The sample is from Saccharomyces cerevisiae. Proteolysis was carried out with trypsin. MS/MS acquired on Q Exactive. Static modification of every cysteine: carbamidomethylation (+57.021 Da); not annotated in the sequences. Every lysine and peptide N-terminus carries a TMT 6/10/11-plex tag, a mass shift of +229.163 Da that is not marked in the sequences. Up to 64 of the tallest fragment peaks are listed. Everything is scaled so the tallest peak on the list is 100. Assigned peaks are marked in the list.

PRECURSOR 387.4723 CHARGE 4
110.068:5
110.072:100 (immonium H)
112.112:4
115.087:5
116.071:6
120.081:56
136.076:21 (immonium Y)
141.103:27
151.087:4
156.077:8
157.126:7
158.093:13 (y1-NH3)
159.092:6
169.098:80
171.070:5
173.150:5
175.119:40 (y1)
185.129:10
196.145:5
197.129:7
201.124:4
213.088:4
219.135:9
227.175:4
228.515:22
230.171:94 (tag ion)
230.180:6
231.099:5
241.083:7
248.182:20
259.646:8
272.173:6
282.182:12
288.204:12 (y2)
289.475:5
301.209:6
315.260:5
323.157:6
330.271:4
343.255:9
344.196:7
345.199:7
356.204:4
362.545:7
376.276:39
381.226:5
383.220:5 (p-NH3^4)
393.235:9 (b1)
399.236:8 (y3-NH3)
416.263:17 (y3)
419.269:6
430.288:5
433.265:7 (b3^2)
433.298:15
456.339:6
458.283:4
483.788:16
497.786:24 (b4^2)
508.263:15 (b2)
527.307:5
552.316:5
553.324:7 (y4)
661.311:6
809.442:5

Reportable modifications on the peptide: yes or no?
Modifications to report: none.

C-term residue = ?
R = arginine.

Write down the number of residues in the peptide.
Residue count: 8.

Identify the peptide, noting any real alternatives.
YDKEHQIR
How sure: 0.99
Also possible: none close

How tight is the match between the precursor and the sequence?
We calculate m/z 387.4740, so the error is -4.4 ppm.

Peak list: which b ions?
b1, b2, b3 and b4.

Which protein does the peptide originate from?
Phosphomannomutase (SEC53, P07283), residues 154 to 161.